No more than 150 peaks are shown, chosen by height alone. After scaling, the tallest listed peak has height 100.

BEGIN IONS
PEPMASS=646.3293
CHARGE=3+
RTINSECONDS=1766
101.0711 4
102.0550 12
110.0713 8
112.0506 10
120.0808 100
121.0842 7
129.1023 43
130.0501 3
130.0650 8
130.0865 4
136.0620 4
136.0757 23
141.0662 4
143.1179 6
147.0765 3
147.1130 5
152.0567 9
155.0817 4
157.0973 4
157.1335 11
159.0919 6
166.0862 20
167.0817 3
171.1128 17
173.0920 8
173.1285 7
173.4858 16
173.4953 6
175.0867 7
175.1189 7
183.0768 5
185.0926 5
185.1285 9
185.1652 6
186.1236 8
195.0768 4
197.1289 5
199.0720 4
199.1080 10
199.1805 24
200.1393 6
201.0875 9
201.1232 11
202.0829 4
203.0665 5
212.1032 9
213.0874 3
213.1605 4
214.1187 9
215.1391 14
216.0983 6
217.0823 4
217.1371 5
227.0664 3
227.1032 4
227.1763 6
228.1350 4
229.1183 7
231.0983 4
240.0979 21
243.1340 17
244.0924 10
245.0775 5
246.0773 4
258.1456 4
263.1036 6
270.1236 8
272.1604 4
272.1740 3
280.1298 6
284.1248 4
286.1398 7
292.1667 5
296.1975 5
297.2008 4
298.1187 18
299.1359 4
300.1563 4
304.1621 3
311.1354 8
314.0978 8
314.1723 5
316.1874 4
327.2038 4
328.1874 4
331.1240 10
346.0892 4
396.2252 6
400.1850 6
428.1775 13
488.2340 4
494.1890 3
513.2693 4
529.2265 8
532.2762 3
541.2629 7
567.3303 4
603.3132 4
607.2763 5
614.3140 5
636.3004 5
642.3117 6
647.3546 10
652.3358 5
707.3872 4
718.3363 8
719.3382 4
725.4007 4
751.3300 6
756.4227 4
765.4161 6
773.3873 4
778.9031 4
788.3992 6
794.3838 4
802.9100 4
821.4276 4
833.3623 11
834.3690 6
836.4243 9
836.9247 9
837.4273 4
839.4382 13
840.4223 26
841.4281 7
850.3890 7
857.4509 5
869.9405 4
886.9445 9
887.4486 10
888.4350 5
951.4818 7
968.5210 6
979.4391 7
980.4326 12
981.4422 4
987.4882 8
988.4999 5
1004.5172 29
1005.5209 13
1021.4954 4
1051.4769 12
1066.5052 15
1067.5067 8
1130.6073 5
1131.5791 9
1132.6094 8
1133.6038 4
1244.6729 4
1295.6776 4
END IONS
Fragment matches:
y1	166.0862
y2	280.1298
y7	794.3838
y9	1004.5172
y10	1132.6094
y11	1295.6776
y15^2	869.9405
b2	199.1080
b3	286.1398
b4	400.1850
b5	529.2265
b6	642.3117
b14^2	778.9031
y2-NH3	263.1036
y9-NH3	987.4882
a2	171.1128
a3	258.1456
a6	614.3140
internal PSN	299.1359
internal SNE	331.1240
internal PSNE	428.1775
internal PSNEL	541.2629
imm(E)	102.0550
imm(F)	120.0808
imm(Y)	136.0757
imm(F) iso1	121.0842
y9-NH3 iso1	988.4999
y9 iso1	1005.5209
y10 iso1	1133.6038
Candidate: TPSNELYKPLRAEGTNF
Est. probability: 0.99
Modifications: none; Chemical formula: C86H133N23O28; Calculated monoisotopic mass: 1935.9690 Da; Precursor error: -1.5 ppm; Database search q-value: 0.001; Source protein: Programmed cell death 6-interacting protein (PDCD6IP, Q8WUM4); Species: Homo sapiens; Neutral mass: 1935.966 Da; Cleavage: one end was not made by the enzyme

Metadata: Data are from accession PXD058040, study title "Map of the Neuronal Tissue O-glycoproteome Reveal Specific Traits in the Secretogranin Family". The analysed material came from Homo sapiens. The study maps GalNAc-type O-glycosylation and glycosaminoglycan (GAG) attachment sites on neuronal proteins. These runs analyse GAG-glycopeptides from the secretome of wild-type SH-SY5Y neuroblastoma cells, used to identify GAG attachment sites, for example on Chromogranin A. Sample details: strain: SH-SY5Y; material: conditioned culture medium (secretome); genotype: wild type; medium: serum-free RPMI. Digestion enzyme: trypsin. Measured on Orbitrap Fusion (HCD).